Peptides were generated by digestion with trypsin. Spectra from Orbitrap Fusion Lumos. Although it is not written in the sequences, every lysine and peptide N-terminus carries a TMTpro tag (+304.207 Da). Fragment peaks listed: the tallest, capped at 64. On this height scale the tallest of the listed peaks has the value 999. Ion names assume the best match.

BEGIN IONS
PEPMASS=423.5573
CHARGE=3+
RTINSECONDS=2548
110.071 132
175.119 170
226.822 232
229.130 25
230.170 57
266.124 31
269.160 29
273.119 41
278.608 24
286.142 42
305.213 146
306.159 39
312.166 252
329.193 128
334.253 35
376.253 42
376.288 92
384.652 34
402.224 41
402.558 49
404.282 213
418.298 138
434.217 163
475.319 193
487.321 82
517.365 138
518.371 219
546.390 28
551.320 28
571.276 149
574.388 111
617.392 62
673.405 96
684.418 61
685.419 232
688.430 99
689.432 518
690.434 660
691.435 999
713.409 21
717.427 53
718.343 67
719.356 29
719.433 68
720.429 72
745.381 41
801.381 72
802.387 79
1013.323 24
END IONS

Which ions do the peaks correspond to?
y1 +R (175.119), y2 +M (306.159), y3 +Q (434.217), y4 +H (571.276), y4++ (286.142), y5 +F (718.343), b1 +V (404.282), b2 +M(ox) (551.320), y6-CH4SO (801.381), b2-CH4SO (487.321), a1 (376.288), p-CH4SO+++ (402.224), imm. H (110.071), intact tag (305.213), p-CH4SO+++ isotope (402.558)

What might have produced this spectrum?
VM(ox)FHQMR
ID confidence: 99%

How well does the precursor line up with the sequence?
Calculated m/z: 423.5570; error: +0.8 ppm.

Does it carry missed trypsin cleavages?
No missed sites.

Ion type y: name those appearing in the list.
y1, y2, y3, y4 and y5.